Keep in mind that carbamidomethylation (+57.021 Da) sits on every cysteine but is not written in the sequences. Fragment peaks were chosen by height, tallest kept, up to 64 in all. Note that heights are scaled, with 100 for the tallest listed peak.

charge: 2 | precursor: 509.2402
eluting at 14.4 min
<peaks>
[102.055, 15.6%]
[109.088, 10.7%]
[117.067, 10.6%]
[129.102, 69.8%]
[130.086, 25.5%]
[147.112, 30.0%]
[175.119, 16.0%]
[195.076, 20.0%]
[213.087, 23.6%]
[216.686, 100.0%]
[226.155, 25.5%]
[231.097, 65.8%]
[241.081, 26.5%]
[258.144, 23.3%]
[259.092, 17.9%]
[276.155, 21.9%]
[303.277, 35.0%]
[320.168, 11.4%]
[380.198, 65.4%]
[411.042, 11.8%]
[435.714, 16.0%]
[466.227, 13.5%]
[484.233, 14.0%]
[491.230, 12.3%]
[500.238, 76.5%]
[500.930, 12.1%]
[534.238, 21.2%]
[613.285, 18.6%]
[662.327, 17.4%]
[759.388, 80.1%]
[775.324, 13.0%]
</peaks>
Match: EEPKEEEK (99%)
Mods: none
Chemical formula: C42H68N10O19
Matched intensity: 70%
Bond coverage: 6 of 7
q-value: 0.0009
Source protein: Synaptotagmin-1 (SYT1, P21579)
Location: 135-142
Taxon: Homo sapiens
Order not fixed by the main ion series: none
Peak labels:
<peaks>
[102.055, 15.6%] "a1"
[109.088, 10.7%] "unknown"
[117.067, 10.6%] "unknown"
[129.102, 69.8%] "y1-H2O"
[130.086, 25.5%] "y1-NH3"
[147.112, 30.0%] "y1"
[175.119, 16.0%] "unknown"
[195.076, 20.0%] "unknown"
[213.087, 23.6%] "unknown"
[216.686, 100.0%] "unknown"
[226.155, 25.5%] "internal-PK"
[231.097, 65.8%] "a2"
[241.081, 26.5%] "b2-H2O"
[258.144, 23.3%] "y2-H2O"
[259.092, 17.9%] "b2"
[276.155, 21.9%] "y2"
[303.277, 35.0%] "unknown"
[320.168, 11.4%] "unknown"
[380.198, 65.4%] "y6++"
[411.042, 11.8%] "unknown"
[435.714, 16.0%] "y7-H2O++"
[466.227, 13.5%] "b4-H2O"
[484.233, 14.0%] "b4"
[491.230, 12.3%] "unknown"
[500.238, 76.5%] "prec-H2O++"
[500.930, 12.1%] "unknown"
[534.238, 21.2%] "y4"
[613.285, 18.6%] "b5"
[662.327, 17.4%] "y5"
[759.388, 80.1%] "y6"
[775.324, 13.0%] "unknown"
</peaks>

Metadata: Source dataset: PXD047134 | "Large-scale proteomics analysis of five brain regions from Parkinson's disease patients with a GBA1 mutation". Species of origin: Homo sapiens. Recorded for this sample: material: brain tissue; clinical group: control. Digestion of the proteins employed trypsin. Peptides were fragmented with HCD and the spectra were recorded on Q Exactive HF.